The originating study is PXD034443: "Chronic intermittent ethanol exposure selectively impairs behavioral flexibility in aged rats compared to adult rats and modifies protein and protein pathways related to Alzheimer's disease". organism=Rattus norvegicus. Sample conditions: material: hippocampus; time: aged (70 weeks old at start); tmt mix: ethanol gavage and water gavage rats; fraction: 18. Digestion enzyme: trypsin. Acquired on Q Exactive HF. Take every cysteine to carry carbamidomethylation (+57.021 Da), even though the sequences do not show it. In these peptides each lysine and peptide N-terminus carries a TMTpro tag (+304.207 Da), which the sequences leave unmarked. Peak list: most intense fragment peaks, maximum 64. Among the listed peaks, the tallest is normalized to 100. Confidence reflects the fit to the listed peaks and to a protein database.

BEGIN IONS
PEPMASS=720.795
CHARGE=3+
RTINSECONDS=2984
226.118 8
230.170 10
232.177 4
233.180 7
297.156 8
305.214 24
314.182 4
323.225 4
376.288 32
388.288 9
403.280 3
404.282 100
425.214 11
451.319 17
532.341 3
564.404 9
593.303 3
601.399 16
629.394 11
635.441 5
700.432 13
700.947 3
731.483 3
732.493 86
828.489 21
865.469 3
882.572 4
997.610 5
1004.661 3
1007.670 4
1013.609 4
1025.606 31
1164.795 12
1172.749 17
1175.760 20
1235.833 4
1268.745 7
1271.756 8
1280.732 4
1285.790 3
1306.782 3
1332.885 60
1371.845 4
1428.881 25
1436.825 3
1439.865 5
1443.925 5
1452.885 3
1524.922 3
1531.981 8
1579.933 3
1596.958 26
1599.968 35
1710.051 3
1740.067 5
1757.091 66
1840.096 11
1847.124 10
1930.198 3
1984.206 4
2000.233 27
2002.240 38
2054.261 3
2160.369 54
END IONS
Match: VPQAQPAKPALK
Est. probability: 99%
Share of listed intensity explained: 67%
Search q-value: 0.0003
Protein match: Double-stranded RNA-binding protein Staufen homolog 1 (Stau1, Q66HP4)
Location: 333-344
Species: Rattus norvegicus
Observed mass: 2159.363 Da
Assignments:
internal PQ	226.118
internal PQA	297.156
whole tag	305.214
a1	376.288
b1	404.282
internal PQAQ	425.214
y1	451.319
y2	564.404
internal PQAQPA	593.303
a3	601.399
b3	629.394
y3	635.441
b4	700.432
y4	732.493
b5	828.489
internal PAKPAL	882.572
y5	1164.795
y6	1235.833
y7	1332.885
b8	1428.881
y8-NH3	1443.925
y9	1531.981
b10-NH3	1579.933
b10	1596.958
b11	1710.051
y11-NH3	1740.067
y11	1757.091
precursor	2160.369